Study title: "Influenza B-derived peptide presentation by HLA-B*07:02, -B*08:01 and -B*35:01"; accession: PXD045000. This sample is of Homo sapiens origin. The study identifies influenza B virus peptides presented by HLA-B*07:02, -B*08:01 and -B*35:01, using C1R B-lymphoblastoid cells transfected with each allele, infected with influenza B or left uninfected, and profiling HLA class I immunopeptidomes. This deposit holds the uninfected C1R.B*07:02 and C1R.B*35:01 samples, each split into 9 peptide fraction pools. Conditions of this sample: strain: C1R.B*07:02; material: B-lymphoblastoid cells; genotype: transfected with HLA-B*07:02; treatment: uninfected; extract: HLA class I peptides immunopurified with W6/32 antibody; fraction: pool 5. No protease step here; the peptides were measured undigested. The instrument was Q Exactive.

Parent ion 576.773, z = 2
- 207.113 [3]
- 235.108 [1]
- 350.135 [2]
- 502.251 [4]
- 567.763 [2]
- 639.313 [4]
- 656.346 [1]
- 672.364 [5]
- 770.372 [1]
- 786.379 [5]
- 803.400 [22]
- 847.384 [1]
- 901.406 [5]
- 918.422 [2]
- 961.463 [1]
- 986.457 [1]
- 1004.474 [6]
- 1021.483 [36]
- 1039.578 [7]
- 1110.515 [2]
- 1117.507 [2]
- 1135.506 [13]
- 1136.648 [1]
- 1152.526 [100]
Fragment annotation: 656.35 = y5 | 803.40 = y6 | 918.42 = y7 | 235.11 = b2 | 350.14 = b3 | 847.38 = b7 | 502.25 = b8^2 | 639.31 = y5-17 | 786.38 = y6-17 | 901.41 = y7-17 | 986.46 = b8-17 | 207.11 = a2 | 567.76 = prec-18^2
Likeliest peptide: SFDFHGRRM (prob. 0.99)
Modified residues: none; Theoretical neutral mass: 1151.5294 Da; Intensity explained: 24%; Backbone bonds with an ion: 5 of 8; Protein's organism: Homo sapiens; Measured neutral mass: 1151.531 Da; Residues the ladder does not order: S1-F2, H5-R7